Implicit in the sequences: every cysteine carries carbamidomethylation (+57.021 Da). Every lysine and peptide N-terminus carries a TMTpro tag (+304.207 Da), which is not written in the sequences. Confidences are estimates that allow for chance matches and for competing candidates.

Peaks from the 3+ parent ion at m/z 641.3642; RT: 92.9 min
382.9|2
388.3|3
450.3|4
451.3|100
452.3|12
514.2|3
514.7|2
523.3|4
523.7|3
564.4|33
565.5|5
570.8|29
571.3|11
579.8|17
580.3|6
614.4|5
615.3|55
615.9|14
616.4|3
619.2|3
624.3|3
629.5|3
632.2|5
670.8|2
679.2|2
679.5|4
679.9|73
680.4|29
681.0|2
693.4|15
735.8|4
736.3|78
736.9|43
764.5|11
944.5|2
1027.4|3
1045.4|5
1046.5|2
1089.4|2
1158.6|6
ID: FTEDFTLAELK
ID confidence: 99%
Chemical formula: C77[13C]14H142N14[15N]4O26 | Theoretical neutral mass: 1921.0694 Da | Precursor mass error: +0.7 ppm | Share of listed intensity explained: 61% | Cleavages seen: 7 of 10 | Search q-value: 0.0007 | Precursor neutral mass: 1921.071 Da | Termini: one end was not made by the enzyme
Interpreted peaks: y4^2+ 382.9, y1 451.3, b6-H2O^2+ 514.2, b6^2+ 523.3, y2 564.4, y2 iso1 565.5, b7-H2O^2+ 570.8, b7^2+ 579.8, b8^2+ 615.3, b9-H2O^2+ 670.8, b9^2+ 679.9, y3 693.4, y10^2+ 735.8, y4 764.5, b5 944.5, b6-H2O 1027.4, b6 1045.4, b6 iso1 1046.5, b7 1158.6

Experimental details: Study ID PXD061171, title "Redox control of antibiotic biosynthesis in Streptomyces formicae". The sample was obtained from Streptomyces formicae. Sample conditions: material: whole-cell biomass; medium: SFM agar; time: 5 days growth. The proteins had been digested by trypsin. Acquisition details: instrument Orbitrap Eclipse, fragmentation CID. Fragment m/z values are accurate only to about 0.5.